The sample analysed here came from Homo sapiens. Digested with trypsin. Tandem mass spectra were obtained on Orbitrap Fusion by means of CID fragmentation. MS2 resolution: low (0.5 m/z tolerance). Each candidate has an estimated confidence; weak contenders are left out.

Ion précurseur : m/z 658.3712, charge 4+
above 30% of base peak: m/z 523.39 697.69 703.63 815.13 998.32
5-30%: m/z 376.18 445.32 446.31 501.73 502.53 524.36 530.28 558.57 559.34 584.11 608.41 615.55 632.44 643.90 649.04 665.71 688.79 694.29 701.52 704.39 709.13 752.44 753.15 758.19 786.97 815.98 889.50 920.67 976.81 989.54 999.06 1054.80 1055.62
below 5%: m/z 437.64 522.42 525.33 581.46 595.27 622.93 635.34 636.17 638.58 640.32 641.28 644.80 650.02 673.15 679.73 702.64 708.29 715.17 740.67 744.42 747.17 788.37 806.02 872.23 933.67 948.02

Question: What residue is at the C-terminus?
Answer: Residue: lysine (K).

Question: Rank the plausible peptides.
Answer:
* (tmt)-TDMIQALGGVEGILEHTLFK(tmt) | 0.99

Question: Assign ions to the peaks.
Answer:
376.18: y1
523.39: y2
643.90: y9^2
815.13: y13^2
889.50: b6
445.32: b6^2
608.41: b10^2
998.32: b17^2
1054.80: b18^2
758.19: y11^2 or b13^2
524.36: y2 13C

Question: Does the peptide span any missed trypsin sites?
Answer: Zero.

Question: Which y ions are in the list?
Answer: y1, y2, y9 and y13.